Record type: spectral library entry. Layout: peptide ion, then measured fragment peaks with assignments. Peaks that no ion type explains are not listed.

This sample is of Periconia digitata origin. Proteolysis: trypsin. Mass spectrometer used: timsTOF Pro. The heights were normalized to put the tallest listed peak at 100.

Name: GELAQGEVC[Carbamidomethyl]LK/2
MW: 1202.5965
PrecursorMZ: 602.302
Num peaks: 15
300.152 16 b3
408.204 7 y7-H2O++
420.224 22 y3
471.252 5 a5
499.243 10 b5
509.266 4 y9++
519.292 15 y4
630.313 5 y5-H2O
648.335 9 y5
705.353 96 y6
815.409 6 y7-H2O
816.387 46 y7-NH3
833.415 80 y7
904.450 100 y8
1017.534 12 y9
Estimated confidence: confident

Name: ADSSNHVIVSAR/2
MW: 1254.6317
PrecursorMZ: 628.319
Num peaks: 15
432.249 2 y4
457.160 1 b5-H2O
545.335 8 y5
584.236 1 a6
612.222 2 b6
619.305 3 parent-H2O++
644.401 3 y6
711.309 1 b7
781.466 2 y7
824.386 2 b8
895.492 1 y8
923.451 3 b9
982.543 1 y9
1069.560 6 y10
1255.622 100 parent
Estimated confidence: confident

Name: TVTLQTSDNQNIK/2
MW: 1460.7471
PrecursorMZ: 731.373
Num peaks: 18
302.168 7 b3
397.237 7 b4-H2O
415.250 3 b4
525.288 6 b5-H2O
543.306 7 b5
580.793 6 y10++
622.804 3 y11-NH3++
644.359 2 b6
818.395 20 y7
919.443 45 y8
960.458 2 b9
1030.473 12 y9-NH3
1047.496 36 y9
1160.577 6 y10
1202.539 2 b11
1243.613 10 y11-H2O
1261.625 32 y11
1461.734 100 parent
Estimated confidence: confident

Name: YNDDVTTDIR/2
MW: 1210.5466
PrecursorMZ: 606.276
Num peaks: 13
278.108 7 b2
288.208 18 y2
393.135 13 b3
403.234 11 y3
491.138 21 b4-NH3
504.271 21 y4
508.166 14 b4
704.388 67 y6
819.418 40 y7
917.432 5 y8-NH3
934.438 100 y8
1030.453 6 y9-H2O
1048.480 54 y9
Estimated confidence: confident